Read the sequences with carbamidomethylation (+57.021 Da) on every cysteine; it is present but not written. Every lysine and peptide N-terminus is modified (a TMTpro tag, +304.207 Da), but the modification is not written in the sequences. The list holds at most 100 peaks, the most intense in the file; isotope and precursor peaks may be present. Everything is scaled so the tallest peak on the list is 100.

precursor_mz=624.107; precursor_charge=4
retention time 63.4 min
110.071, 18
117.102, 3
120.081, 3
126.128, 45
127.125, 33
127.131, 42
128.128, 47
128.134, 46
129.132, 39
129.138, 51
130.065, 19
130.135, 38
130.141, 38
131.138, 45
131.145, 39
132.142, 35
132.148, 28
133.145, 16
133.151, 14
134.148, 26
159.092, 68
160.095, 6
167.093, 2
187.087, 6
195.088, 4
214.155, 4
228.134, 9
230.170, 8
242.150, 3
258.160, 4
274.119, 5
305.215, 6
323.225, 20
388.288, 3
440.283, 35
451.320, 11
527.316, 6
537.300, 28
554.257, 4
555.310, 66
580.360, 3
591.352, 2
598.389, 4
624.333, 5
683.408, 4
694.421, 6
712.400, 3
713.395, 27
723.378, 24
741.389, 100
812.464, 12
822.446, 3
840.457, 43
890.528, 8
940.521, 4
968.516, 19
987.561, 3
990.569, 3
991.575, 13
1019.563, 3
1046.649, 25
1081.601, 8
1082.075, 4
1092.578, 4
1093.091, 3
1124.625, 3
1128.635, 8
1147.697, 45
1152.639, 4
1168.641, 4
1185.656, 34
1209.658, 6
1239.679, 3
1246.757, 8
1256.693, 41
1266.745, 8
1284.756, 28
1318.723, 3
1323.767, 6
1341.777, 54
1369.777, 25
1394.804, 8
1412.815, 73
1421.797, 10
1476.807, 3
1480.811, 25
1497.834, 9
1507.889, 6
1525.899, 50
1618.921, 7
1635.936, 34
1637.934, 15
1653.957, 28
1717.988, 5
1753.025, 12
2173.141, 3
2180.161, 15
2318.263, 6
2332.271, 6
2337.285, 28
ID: TYVGDQLQRTSKVYAR
Confidence: more likely than not, 75%
Other candidates: none of these [less likely, 25%]
Measured neutral mass: 2492.399 Da
Fragment assignments: 1284.76 [y8], 1412.82 [y9], 1525.90 [y10], 1653.96 [y11], 840.46 [b5], 968.52 [b6], 1081.60 [b7], 1209.66 [b8], 1124.63 [b14++], 1266.75 [y8-H2O], 1394.80 [y9-H2O], 1507.89 [y10-H2O], 1635.94 [y11-H2O], 822.45 [b5-H2O], 305.22 [whole tag], 126.13 [reporter], 127.13 [reporter], 127.13 [reporter], 128.13 [reporter], 128.13 [reporter], 129.13 [reporter], 129.14 [reporter], 130.14 [reporter], 130.14 [reporter], 131.14 [reporter], 131.15 [reporter], 132.14 [reporter], 132.15 [reporter], 133.15 [reporter], 133.15 [reporter], 134.15 [reporter]

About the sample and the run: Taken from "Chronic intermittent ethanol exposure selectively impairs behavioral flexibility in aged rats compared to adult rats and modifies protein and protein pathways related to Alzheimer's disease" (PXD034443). The sample was prepared from Rattus norvegicus. Experimental condition: material: hippocampus; time: young adult (8 weeks old at start); tmt mix: ethanol gavage and water gavage rats; fraction: 4. Protease used: trypsin. Mass spectrometer used: Q Exactive HF.